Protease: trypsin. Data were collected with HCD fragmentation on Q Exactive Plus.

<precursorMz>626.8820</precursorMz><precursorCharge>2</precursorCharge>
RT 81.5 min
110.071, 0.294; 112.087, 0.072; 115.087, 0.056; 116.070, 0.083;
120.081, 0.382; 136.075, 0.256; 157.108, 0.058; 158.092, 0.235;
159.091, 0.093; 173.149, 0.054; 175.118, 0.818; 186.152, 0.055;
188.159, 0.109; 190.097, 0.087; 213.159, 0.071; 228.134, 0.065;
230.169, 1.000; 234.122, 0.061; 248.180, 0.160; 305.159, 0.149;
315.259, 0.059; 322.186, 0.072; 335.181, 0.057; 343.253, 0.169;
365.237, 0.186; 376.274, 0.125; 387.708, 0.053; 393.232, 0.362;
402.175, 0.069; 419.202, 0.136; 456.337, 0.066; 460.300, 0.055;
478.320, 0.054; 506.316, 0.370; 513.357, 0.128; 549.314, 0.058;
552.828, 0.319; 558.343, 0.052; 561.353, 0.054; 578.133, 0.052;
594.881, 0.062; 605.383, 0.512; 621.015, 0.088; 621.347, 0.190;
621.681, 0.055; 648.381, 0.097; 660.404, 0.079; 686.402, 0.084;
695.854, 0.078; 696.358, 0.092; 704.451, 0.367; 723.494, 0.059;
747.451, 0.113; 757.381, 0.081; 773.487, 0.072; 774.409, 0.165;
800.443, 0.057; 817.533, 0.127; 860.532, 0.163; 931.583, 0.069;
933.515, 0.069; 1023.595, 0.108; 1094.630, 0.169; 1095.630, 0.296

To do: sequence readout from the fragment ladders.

The neutral mass calculated from the precursor m/z 626.8820 and charge 2+ is 1251.749 Da.

y-ion series, C-terminus onward, starting at 19.018 (water plus a proton):
y1 175.118: +156.100 = R
y2 322.186: +147.068 = F
y4 549.314: +227.128 = a gap consistent with A + R, or L/I + N, or Q + V
y5 648.381: +99.067 = V
y6 747.451: +99.070 = V
y7 860.532: +113.081 = L/I
The gap from the last y ion to the whole peptide (MH+) is 392.22, which corresponds to Y with the terminal +229.16

Reading from the N-terminal end, the b series starts at a proton (1.007):
b1 393.232: +392.225 = Y with the terminal +229.16
b2 506.316: +113.084 = L/I
b3 605.383: +99.067 = V
b4 704.451: +99.068 = V
b5 817.533: +113.082 = L/I
b6 931.583: +114.050 = N
The last b ion falls 303.16 short of MH+ minus water, which corresponds to a gap consistent with F + R

Record: peptide [TMT6plex]-YLVVLNFR, matched; mass 1251.754 Da, calculated. The masses do not tell L from I, so that choice is not read from the ladders.

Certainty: high, 99%
Interpreted peaks: 230.169 intact tag, 175.118 y1, 605.383 b3, 120.081 immonium F, 506.316 b2, 704.451 b4, 393.232 b1, 136.075 immonium Y, 158.092 y1-NH3, 365.237 a1, 860.532 y7, 305.159 y2-NH3, 419.202 y3-NH3, 817.533 b5, 747.451 y6, 648.381 y5, 112.087 immonium R-NH3, 322.186 y2, 213.159 internal LV, 931.583 b6, 228.134 internal LN, 157.108 y1-H2O, 549.314 y4, 478.320 a2